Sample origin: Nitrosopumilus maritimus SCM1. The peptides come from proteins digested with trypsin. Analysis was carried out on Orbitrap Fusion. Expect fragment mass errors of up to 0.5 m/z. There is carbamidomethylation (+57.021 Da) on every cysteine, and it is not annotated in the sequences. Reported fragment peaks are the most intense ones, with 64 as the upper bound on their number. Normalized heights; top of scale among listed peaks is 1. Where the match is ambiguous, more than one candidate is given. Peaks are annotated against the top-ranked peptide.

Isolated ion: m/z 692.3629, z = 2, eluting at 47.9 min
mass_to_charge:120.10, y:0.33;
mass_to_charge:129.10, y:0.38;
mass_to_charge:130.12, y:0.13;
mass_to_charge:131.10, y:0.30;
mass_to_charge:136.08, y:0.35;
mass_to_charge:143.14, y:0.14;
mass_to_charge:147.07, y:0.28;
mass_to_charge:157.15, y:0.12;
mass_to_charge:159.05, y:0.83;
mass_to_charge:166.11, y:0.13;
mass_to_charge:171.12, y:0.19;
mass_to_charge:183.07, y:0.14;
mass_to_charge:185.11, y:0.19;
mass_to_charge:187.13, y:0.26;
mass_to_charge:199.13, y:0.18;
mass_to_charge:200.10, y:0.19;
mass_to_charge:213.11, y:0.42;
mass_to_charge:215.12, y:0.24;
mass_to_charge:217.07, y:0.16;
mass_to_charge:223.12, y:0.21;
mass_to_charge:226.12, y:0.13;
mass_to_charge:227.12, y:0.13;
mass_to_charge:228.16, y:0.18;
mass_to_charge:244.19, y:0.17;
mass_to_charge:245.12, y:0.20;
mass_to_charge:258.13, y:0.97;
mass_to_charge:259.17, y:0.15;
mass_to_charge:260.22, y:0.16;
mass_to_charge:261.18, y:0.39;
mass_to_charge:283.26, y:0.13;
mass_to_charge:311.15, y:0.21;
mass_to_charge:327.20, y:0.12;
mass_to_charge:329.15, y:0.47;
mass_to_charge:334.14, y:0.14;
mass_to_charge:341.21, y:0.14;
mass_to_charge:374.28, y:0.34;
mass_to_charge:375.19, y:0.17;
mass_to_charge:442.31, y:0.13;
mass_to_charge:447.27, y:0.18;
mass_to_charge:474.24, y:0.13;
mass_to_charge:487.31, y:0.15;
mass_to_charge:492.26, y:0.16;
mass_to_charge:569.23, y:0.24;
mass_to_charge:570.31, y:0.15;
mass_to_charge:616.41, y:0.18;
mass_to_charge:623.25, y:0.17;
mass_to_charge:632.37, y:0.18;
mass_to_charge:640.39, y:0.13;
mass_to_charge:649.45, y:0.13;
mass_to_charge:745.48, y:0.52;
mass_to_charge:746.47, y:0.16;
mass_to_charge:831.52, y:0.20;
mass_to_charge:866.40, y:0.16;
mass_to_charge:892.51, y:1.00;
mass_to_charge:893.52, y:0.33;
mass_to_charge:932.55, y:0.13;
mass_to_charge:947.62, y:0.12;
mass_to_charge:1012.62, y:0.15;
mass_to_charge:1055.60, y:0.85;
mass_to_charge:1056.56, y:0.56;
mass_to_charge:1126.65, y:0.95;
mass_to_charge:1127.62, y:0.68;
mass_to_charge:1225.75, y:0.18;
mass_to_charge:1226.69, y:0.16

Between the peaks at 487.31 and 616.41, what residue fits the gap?
That is a gap of 129.10, so it matches glutamate (E) (residue mass 129.04).

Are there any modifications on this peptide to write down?
No, nothing to report.

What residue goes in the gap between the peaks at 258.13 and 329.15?
A residue mass of 71.04, that of alanine (A), matches the observed gap of 71.02.

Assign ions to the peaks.
y7 892.51
b3 258.13
y9 1126.65
y8 1055.60
b2 159.05
y9 13C 1127.62
y8 13C 1056.56
y6 745.48
b4 329.15
y2 261.18
y1-H2O 129.10
imm(Y) 136.08
y3 374.28
y7 13C 893.52
imm(F) 120.10
a2 131.10
y1 147.07
b4-H2O 311.15
y5 616.41
y10 1225.75
y2-NH3 244.19
y10 13C 1226.69
b5 492.26
y6 13C 746.47
y4 487.31
b5-H2O 474.24

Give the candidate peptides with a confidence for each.
SAVAYFEELLNK (high, 99%)

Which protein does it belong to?
Metal dependent phosphohydrolase (Nmar_0735, A9A4E2), residues 218 to 229.

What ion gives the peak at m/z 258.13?
The peak at m/z 258.13 is b3: the first 3 residues (SAV), charge 1+.